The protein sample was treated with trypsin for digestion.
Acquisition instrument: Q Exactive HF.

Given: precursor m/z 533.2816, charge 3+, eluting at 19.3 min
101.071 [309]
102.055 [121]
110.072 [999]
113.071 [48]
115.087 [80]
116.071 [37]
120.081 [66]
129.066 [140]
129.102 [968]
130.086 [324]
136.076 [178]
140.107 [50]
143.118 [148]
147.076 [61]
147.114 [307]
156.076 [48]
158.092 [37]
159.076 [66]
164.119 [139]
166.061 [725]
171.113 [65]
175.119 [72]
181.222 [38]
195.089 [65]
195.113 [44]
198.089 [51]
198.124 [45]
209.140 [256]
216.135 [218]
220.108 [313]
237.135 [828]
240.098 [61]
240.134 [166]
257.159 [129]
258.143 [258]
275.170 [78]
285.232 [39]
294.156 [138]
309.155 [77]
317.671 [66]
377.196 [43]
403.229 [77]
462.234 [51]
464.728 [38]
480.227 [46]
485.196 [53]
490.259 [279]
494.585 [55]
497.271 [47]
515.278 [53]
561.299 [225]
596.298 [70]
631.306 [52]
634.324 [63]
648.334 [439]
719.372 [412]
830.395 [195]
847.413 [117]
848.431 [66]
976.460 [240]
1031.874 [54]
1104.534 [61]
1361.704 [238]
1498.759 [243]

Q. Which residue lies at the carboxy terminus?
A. That is lysine (K).

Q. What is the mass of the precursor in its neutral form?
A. The m/z less the proton mass (1.00728), all multiplied by 3, is 1596.823 Da.

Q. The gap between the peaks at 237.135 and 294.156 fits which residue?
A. A gap of 57.021 fits glycine (G), residue mass 57.021.

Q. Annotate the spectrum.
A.
147.114: y1 +K
275.170: y2 +Q
403.229: y4 +GA
490.259: y5 +S
561.299: y6 +A
648.334: y7 +S
719.372: y8 +A
847.413: y9 +Q
976.460: y10 +E
596.298: y12^2+ +SK
1361.704: y14 +GL
1498.759: y15 +H
237.135: b2 +VH
294.156: b3 +G
129.102: y1-H2O
130.086: y1-NH3
257.159: y2-H2O
258.143: y2-NH3
631.306: y7-NH3
830.395: y9-NH3
480.227: y10-NH3^2+
209.140: a2
129.066: internal GA
143.118: internal GL-CO
159.076: internal AS
171.113: internal GL
195.089: internal HG
198.124: internal SK-H2O
216.135: internal SK
101.071: imm(Q)
102.055: imm(E)
110.072: imm(H)

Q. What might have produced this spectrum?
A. VHGLSKEQASASGAQK (99%)

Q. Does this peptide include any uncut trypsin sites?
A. 1, after K6.

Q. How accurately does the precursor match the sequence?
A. Theoretical m/z = 533.2813, thus error = +0.6 ppm.